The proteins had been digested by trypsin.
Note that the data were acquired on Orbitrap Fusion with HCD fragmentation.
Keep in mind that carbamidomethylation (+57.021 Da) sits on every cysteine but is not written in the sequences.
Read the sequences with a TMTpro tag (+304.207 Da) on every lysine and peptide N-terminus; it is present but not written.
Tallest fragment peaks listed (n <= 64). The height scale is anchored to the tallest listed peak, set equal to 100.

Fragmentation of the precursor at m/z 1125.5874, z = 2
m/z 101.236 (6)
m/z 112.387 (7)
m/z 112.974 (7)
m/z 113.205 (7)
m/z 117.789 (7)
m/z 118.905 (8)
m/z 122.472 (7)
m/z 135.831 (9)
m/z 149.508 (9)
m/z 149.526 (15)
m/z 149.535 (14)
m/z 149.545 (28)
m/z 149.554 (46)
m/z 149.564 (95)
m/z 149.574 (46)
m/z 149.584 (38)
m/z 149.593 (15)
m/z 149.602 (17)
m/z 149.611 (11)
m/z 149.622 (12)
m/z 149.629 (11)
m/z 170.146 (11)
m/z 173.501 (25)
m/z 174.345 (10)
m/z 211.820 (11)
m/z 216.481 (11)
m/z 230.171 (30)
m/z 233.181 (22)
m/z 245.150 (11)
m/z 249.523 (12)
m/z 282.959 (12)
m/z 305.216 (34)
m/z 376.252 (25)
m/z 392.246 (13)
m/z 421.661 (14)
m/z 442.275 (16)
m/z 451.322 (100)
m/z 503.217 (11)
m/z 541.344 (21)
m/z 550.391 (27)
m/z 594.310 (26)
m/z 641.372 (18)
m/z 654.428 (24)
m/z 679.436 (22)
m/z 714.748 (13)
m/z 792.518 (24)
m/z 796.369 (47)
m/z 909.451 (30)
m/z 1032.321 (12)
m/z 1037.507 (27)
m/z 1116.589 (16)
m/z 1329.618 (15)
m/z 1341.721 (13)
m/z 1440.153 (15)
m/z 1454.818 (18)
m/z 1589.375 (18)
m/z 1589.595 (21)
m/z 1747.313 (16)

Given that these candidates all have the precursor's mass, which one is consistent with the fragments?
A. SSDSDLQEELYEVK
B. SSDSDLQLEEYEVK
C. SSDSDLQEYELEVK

SSDSDLQEYELEVK, choice C. Matching the b and y ions to the spectrum gives 10 for A, 10 for B and 12 for C.

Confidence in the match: very high, 99%
Annotation:
305.216	cleaved tag
392.246	b1
451.322	y1
550.391	y2
594.310	b3
679.436	y3
792.518	y4
796.369	b5
909.451	b6
1037.507	b7
1116.589	precursor-H2O++
1329.618	b9
1341.721	y8
1454.818	y9